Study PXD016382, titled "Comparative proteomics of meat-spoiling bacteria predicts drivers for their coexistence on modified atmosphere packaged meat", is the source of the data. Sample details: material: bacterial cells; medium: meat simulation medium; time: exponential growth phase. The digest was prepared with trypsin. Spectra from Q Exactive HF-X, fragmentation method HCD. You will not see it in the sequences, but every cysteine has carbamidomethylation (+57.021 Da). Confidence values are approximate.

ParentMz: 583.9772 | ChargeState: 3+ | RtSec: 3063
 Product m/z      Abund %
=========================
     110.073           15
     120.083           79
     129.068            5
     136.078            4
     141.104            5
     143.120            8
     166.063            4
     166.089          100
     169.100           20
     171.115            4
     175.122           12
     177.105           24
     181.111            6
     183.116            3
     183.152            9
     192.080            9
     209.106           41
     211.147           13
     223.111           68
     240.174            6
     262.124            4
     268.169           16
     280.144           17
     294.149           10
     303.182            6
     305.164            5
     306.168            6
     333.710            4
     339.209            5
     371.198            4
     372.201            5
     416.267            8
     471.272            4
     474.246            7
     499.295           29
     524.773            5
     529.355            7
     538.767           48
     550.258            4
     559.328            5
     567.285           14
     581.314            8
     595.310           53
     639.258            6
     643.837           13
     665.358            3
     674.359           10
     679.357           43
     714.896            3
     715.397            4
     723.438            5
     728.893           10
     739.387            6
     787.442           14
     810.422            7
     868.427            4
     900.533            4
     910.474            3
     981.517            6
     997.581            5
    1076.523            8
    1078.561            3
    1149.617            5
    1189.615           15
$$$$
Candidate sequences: {"AHASTTGIAHEIPAVAGF": "secure"}
PTMs: none
Chemical formula: C78H120N22O24
Calculated mass: 1748.8846 Da
Share of listed intensity explained: 71%
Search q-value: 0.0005
Organism: Brochothrix thermosphacta
Residues the ladder does not order: A1-H2, S4-I8
Ion assignments: {"110.073": "H immonium", "120.083": "F immonium", "129.068": "AG internal", "141.104": "PA-CO internal", "143.120": "GI-CO internal", "166.089": "y1", "169.100": "PA internal", "171.115": "GI internal", "181.111": "a2", "183.152": "IP-CO internal", "209.106": "b2", "211.147": "IP internal", "223.111": "y2", "268.169": "PAV internal", "280.144": "b3", "294.149": "y3", "339.209": "PAVA internal", "474.246": "b10++", "538.767": "b11++", "595.310": "b12++", "643.837": "b13++", "679.357": "b14++", "728.893": "b15++", "739.387": "b8", "810.422": "b9", "1076.523": "b11", "1189.615": "b12"}